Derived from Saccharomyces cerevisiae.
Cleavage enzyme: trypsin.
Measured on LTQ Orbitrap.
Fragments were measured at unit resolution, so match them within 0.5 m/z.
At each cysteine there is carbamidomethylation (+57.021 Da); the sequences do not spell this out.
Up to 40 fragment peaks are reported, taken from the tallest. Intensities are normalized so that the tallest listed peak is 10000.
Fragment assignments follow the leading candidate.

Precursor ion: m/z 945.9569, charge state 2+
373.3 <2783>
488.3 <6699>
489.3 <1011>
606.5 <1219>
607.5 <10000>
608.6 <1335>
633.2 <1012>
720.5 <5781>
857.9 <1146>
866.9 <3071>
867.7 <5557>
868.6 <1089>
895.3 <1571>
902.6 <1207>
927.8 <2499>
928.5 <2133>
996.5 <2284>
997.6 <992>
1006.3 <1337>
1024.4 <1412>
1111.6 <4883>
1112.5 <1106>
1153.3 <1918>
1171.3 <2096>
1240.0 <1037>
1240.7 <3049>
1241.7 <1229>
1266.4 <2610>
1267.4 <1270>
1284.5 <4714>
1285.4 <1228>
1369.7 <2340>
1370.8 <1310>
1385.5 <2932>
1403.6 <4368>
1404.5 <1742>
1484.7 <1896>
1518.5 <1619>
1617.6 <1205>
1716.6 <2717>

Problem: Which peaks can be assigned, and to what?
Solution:
- y5+, 607.5
- y6+ +I, 720.5
- y7+ +F, 867.7
- y8+ +E, 996.5
- y9+ +D, 1111.6
- y10+ +E, 1240.7
- y11+ +E, 1369.7
- y12+ +D, 1484.7
- y14++ +FT, 866.9
- b8+, 895.3
- b9+ +E, 1024.4
- b10+ +F, 1171.3
- b11+ +I, 1284.5
- y14-H2O++, 857.9
- b6-H2O+, 633.2
- b9-H2O+, 1006.3
- b10-H2O+, 1153.3
- b11-H2O+, 1266.4
- y5+ isotope, 608.6
- y7+ isotope, 868.6
- y8+ isotope, 997.6
- y9+ isotope, 1112.5
- y10+ isotope, 1241.7
- b11-H2O+ isotope, 1267.4
- b11+ isotope, 1285.4
- y11+ isotope, 1370.8

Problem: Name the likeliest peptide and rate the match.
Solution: ASFTDEEDEFILDVVR[Label:13C(6)]
Estimated probability: 0.99